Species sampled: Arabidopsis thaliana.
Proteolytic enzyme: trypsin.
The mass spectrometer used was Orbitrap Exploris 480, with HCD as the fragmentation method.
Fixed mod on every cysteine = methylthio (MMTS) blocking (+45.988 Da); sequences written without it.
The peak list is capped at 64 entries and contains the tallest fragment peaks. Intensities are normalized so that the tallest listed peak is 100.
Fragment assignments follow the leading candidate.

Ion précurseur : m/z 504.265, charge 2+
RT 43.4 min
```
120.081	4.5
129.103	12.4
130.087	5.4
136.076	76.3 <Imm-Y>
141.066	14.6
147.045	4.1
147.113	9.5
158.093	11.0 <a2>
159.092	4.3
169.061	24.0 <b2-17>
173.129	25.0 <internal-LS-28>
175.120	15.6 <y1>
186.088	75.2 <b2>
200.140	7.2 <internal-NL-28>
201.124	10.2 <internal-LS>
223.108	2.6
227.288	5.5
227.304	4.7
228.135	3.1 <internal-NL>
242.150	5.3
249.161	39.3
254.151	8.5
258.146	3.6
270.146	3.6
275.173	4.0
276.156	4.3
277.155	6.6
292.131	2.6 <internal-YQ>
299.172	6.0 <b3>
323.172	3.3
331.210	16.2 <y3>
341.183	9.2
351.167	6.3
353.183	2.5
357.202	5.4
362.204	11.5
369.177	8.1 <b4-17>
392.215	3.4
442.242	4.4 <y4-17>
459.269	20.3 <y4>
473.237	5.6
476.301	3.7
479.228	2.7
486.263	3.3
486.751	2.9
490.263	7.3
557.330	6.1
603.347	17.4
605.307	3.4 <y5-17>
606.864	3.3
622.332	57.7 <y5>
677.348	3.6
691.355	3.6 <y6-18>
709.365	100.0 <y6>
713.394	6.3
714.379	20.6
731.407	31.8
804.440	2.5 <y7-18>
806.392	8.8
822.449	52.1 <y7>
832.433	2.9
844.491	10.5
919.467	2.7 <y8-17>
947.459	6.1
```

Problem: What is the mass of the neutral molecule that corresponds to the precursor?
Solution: 1006.515 Da, the result of (m/z minus 1.00728) times 2.

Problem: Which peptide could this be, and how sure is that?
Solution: ANLSYQGVR
Probability correct: 99%
Runners-up: nothing close

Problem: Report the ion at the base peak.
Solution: The ion y6 gives the peak at m/z 709.365; it corresponds to the last 6 residues (SYQGVR), charge 1+.